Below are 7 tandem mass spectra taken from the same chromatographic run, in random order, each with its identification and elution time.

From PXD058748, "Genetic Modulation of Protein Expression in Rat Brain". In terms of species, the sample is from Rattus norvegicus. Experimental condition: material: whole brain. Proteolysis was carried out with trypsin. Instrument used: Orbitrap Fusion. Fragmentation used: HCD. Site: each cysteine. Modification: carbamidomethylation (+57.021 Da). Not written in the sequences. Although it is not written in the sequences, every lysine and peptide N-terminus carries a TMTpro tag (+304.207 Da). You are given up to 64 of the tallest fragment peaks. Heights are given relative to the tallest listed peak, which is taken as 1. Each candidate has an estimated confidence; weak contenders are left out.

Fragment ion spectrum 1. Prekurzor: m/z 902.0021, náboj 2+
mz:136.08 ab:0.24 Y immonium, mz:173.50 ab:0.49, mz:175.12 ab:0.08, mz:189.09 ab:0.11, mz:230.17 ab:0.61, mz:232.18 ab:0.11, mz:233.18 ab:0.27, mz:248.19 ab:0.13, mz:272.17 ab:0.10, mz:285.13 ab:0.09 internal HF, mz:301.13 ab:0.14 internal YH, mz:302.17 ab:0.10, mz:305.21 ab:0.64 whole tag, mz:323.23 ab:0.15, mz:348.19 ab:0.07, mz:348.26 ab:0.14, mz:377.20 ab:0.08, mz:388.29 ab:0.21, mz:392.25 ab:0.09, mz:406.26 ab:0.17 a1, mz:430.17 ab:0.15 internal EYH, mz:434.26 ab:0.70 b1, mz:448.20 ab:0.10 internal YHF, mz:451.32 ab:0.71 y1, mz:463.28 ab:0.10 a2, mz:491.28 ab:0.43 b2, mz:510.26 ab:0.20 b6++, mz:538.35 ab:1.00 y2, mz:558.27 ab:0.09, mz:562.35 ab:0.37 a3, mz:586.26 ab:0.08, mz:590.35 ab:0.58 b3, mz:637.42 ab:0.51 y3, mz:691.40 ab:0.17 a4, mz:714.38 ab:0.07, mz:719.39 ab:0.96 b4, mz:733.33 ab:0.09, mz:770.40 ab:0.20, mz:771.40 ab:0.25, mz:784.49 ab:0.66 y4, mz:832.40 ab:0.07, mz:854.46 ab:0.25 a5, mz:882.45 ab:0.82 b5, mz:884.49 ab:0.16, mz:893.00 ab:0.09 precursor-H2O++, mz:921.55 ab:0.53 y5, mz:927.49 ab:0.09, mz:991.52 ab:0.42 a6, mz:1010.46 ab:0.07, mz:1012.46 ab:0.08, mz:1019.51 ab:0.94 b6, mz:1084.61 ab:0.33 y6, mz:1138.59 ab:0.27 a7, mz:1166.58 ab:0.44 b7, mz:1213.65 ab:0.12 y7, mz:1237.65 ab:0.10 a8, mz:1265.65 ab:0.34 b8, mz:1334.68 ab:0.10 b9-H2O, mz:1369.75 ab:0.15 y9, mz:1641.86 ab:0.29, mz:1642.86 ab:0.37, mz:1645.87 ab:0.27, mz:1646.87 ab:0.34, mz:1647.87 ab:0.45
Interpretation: EGVEYHFVSK, 99%
Eluted at 46.4 min

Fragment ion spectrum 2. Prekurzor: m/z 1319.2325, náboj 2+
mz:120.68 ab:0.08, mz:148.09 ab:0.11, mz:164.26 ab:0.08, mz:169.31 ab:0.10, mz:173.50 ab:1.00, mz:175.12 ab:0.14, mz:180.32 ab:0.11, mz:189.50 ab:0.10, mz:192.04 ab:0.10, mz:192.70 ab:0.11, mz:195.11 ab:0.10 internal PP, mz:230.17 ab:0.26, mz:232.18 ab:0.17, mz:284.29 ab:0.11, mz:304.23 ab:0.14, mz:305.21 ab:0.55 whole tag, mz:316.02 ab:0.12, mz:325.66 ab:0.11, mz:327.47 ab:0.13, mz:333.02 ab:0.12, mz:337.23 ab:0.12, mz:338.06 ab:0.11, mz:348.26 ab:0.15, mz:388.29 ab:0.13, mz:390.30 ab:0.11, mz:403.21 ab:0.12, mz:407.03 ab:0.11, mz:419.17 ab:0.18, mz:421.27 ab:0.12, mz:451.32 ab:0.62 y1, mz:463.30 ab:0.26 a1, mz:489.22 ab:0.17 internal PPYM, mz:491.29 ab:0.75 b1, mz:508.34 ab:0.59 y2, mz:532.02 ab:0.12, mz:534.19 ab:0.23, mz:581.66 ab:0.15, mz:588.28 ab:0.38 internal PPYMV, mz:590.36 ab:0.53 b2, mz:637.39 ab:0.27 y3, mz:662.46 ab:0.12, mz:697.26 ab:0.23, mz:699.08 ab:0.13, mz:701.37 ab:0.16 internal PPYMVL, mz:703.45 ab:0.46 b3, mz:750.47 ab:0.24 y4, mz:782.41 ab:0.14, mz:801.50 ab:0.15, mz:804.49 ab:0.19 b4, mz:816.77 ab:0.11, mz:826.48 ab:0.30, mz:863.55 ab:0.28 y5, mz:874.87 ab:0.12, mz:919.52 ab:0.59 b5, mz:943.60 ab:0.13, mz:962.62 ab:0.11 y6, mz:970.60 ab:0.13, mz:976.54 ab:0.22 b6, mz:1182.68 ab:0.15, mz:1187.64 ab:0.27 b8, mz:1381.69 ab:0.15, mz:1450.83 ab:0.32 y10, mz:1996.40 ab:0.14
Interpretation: WVLTDGPNPPYMVLLEGK, 99%
Eluted at 98.8 min

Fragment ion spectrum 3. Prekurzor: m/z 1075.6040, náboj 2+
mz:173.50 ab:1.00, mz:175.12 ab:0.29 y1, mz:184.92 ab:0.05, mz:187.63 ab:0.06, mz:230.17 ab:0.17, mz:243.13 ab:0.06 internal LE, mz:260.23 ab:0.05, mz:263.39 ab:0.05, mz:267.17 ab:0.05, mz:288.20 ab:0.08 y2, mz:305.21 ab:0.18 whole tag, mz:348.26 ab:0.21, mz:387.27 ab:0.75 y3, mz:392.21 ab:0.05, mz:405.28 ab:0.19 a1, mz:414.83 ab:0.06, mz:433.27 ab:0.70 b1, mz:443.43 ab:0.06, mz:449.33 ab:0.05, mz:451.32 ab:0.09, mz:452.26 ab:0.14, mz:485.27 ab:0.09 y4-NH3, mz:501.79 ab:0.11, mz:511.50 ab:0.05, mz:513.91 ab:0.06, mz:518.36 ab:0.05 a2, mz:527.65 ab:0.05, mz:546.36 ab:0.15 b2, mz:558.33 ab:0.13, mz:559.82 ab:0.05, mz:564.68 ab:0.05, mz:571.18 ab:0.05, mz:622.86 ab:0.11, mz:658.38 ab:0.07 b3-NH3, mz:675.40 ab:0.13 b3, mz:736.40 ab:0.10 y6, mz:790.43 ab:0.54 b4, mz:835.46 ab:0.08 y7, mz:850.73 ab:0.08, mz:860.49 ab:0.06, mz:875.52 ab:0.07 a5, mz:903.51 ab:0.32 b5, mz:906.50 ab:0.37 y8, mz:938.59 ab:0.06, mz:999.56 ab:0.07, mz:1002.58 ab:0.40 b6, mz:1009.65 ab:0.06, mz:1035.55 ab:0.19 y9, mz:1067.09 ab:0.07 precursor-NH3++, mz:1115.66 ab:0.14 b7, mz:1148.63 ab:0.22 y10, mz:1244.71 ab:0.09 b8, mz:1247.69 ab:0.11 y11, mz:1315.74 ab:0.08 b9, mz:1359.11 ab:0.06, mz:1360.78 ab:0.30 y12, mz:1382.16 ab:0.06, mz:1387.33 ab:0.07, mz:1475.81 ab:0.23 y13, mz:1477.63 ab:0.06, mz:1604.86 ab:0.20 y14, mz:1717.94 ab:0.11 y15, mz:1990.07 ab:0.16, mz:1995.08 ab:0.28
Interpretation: QLEDLVIEAVYADVLR, 99%
Eluted at 104.9 min

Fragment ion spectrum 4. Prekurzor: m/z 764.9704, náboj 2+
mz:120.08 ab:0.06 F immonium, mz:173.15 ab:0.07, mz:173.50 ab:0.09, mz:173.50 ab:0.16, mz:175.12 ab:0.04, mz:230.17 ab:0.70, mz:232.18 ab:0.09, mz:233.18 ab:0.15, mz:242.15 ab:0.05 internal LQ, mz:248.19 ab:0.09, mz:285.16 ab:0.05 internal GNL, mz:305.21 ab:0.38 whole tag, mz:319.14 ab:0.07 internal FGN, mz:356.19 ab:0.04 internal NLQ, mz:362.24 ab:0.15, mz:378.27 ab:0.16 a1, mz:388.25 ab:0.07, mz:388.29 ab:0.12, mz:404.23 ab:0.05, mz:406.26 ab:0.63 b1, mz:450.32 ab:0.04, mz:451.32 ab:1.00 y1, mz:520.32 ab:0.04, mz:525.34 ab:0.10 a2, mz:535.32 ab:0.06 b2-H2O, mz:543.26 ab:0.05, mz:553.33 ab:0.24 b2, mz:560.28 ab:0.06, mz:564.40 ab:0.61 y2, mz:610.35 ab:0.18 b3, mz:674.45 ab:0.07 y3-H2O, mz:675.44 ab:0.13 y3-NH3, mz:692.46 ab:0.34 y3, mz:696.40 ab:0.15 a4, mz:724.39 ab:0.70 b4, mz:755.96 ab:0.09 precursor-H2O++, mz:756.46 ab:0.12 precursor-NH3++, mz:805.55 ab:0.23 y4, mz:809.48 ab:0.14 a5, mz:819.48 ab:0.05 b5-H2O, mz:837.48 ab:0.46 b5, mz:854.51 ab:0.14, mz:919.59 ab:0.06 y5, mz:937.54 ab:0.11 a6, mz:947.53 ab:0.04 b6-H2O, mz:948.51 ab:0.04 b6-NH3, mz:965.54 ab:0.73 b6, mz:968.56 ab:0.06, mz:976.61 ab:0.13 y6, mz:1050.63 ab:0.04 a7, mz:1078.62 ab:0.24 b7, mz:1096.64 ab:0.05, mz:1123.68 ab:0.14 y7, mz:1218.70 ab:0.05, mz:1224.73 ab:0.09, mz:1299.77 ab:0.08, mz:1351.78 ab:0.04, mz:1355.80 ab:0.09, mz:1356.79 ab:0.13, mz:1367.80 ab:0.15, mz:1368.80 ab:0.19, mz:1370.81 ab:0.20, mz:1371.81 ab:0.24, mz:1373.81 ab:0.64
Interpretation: TFGNLQLK, 99%
Eluted at 68.4 min

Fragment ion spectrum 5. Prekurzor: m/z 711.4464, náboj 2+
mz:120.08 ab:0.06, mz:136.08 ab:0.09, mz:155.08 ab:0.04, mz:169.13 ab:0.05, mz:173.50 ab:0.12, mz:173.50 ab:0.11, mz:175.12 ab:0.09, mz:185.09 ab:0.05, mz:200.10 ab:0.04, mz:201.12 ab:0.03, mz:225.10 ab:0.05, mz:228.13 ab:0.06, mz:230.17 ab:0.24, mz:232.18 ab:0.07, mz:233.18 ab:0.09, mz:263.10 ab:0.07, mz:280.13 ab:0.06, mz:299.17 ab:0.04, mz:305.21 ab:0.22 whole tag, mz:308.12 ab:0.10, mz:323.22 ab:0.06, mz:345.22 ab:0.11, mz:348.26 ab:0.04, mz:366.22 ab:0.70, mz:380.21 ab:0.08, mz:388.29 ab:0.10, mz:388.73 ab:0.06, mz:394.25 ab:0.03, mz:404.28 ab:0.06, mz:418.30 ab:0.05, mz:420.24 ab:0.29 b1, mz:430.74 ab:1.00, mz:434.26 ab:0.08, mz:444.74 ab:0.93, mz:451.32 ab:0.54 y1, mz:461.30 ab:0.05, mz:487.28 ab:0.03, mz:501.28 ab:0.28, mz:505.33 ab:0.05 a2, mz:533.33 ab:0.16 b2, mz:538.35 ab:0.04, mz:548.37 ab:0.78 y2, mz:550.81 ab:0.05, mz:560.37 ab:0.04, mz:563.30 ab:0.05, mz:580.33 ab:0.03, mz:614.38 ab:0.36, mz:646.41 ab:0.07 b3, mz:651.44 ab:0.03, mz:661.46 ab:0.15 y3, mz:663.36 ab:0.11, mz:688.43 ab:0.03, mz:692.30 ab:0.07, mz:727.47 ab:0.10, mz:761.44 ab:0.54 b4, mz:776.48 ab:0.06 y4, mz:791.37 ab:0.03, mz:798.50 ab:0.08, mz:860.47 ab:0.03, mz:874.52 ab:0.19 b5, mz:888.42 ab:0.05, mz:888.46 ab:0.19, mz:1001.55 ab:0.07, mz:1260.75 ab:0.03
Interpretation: DIIDIPK, 98%
Eluted at 71.9 min

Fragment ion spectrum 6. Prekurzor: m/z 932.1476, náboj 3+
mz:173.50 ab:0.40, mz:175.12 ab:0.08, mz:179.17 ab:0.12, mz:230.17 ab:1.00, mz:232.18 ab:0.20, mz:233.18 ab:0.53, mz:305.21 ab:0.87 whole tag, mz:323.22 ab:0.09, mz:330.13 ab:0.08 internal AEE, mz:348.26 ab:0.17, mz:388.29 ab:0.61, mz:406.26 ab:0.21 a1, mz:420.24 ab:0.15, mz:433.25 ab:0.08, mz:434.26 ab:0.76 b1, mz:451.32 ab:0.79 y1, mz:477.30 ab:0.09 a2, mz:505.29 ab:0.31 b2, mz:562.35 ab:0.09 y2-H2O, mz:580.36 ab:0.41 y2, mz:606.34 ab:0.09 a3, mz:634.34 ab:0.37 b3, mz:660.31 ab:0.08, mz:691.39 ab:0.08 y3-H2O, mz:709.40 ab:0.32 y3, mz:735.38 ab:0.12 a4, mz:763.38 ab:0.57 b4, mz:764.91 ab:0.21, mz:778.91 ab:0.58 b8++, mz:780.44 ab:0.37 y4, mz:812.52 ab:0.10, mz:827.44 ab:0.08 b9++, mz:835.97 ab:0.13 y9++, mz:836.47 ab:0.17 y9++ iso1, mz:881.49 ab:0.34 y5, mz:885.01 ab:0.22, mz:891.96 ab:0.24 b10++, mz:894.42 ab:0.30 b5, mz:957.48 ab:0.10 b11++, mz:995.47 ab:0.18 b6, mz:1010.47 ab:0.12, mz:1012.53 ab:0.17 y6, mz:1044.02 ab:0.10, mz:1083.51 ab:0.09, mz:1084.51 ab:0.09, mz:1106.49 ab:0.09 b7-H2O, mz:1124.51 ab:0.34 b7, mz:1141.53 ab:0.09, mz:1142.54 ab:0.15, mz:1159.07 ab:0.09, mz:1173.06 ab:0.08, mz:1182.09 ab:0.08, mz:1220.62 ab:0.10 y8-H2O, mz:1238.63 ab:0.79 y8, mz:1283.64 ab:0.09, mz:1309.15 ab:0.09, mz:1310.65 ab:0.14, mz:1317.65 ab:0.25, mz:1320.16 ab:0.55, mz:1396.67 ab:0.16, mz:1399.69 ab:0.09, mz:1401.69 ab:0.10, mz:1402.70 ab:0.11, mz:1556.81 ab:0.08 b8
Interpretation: EAEEMTEKPEMTAEEK, 99%
Eluted at 49.3 min

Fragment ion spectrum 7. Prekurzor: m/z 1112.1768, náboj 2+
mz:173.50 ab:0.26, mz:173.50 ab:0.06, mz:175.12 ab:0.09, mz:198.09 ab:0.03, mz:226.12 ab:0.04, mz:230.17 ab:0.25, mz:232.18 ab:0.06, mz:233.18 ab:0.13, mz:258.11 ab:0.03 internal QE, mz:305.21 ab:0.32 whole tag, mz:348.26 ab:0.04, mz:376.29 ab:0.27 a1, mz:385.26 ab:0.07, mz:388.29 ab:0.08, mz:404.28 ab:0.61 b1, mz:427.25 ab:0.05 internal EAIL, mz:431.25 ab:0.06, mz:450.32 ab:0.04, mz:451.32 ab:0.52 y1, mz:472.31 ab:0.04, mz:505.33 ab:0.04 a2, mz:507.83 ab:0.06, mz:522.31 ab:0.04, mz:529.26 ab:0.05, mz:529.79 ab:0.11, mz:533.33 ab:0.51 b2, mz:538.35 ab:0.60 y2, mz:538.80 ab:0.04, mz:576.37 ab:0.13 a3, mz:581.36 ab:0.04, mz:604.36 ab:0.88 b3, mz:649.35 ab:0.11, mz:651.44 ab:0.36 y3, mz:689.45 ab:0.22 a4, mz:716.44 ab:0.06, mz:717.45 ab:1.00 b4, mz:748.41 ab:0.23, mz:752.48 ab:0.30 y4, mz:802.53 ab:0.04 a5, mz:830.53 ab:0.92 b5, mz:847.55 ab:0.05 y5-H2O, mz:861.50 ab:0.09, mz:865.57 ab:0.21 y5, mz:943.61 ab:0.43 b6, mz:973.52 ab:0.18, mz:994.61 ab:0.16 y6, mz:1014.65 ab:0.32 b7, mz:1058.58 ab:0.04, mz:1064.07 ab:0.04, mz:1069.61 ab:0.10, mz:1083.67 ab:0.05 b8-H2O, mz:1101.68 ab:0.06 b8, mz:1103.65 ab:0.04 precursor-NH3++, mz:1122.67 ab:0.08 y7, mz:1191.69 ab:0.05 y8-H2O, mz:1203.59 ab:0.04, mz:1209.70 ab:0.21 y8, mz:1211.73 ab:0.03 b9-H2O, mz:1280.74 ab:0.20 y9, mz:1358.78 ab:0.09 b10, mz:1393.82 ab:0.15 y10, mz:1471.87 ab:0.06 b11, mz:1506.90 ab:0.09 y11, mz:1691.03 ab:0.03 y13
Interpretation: VEAILLASQELTLSK, 99%
Eluted at 99.5 min